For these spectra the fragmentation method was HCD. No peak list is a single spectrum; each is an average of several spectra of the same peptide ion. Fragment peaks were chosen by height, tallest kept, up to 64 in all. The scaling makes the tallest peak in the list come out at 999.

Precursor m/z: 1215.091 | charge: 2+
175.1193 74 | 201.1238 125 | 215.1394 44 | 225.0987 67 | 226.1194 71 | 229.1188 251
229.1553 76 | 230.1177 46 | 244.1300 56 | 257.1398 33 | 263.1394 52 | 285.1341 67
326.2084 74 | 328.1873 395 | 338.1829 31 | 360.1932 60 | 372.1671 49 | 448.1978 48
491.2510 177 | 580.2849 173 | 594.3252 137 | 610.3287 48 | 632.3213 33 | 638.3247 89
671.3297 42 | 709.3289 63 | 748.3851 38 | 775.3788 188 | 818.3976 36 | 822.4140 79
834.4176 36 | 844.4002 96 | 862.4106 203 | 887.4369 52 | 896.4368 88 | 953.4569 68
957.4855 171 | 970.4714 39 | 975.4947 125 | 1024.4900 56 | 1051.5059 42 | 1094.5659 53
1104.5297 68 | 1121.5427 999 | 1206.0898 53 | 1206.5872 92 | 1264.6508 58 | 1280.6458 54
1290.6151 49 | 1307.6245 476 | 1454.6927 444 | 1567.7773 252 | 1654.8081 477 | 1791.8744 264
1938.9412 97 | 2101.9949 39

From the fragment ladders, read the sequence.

Since the precursor at m/z 1215.091 has charge 2+, its neutral mass is 2428.167 Da.

y ions: C-terminus first, starting mass water plus a proton (19.018):
y1 175.1193: +156.1015 = R
y(n) 580.2849: +405.1656 = a gap of unknown composition
y(n) 709.3289: +129.0440 = E
y(n) 822.4140: +113.0851 = L/I
y(n) 953.4569: +131.0429 = M
y(n) 1024.4900: +71.0331 = A
y(n) 1121.5427: +97.0527 = P
y(n) 1307.6245: +186.0818 = W
y(n) 1454.6927: +147.0682 = F
y(n) 1567.7773: +113.0846 = L/I
y(n) 1654.8081: +87.0308 = S
y(n) 1791.8744: +137.0663 = H
y(n) 1938.9412: +147.0668 = F
y(n) 2101.9949: +163.0537 = Y
Delta (MH+ - last y): 327.18 = a gap of unknown composition

The b series goes from the N-terminus, and its starting value is a proton (1.007):
b2 229.1188: +228.1115 = tentatively D + L/I, or E + V, or M + P, order unknown
b3 328.1873: +99.0685 = V
b4 491.2510: +163.0637 = Y
b5 638.3247: +147.0737 = F
b6 775.3788: +137.0541 = H
b7 862.4106: +87.0318 = S
b8 975.4947: +113.0841 = L/I

So far the sequence reads [228.1115]VYFHSLFWPAMLE[405.1656]R, with masses in place of the unread parts. L stands for leucine or isoleucine, which have the same mass.

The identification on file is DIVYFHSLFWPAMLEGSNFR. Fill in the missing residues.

228.1115 Da is DI, whose residues add up to 228.111.
405.1656 Da is GSNF, whose residues add up to 405.165.
Whole peptide: calculated 2428.167 Da, measured 2428.167.

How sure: 0.99
Fragment matches:
m/z 1121.5427: y10
m/z 1654.8081: y14
m/z 1307.6245: y11
m/z 1454.6927: y12
m/z 328.1873: b3
m/z 1791.8744: y15
m/z 1567.7773: y13
m/z 229.1188: b2
m/z 862.4106: b7
m/z 775.3788: b6
m/z 491.2510: b4
m/z 580.2849: y5
m/z 957.4855: b8-H2O
m/z 975.4947: b8
m/z 201.1238: a2
m/z 1938.9412: y16
m/z 844.4002: b7-H2O
m/z 1206.5872: parent-NH3^2
m/z 638.3247: b5
m/z 896.4368: y15^2
m/z 822.4140: y7
m/z 175.1193: y1
m/z 953.4569: y8
m/z 225.0987: int. HS
m/z 285.1341: int. FH
m/z 709.3289: y6
m/z 1024.4900: y9
m/z 1206.0898: parent-H2O^2
m/z 263.1394: int. VY
m/z 887.4369: y15-H2O^2
m/z 372.1671: int. FHS
m/z 610.3287: a5
m/z 448.1978: int. YFH
m/z 230.1177: b2 iso1
m/z 1051.5059: y17^2
m/z 2101.9949: y17
m/z 834.4176: a7
m/z 257.1398: int. FH-CO
m/z 338.1829: int. HSL